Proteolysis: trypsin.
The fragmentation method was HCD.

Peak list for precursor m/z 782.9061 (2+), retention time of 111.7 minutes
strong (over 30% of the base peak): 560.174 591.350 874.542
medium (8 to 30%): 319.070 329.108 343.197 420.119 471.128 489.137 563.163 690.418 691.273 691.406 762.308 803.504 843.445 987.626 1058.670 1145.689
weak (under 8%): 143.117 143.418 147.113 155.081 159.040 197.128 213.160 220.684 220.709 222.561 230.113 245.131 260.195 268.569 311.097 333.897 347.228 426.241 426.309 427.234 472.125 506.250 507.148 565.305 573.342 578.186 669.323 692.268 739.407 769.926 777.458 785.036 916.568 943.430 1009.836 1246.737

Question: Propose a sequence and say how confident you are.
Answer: (carb)-DC(cam)TSALALVPFSIK
P(correct): 99%

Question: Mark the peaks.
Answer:
y1 147.113
y2 260.195
y3 347.228
y5 591.350
y6 690.418
y7 803.504
y8 874.542
y9 987.626
y10 1058.670
y11 1145.689
y11++ 573.342
y12 1246.737
b1 159.040
b2 319.070
b3 420.119
b4 507.148
b5 578.186
b6 691.273
b7 762.308
b4-H2O 489.137
b5-H2O 560.174
internal-VP 197.128
internal-LV 213.160
internal-SALA 343.197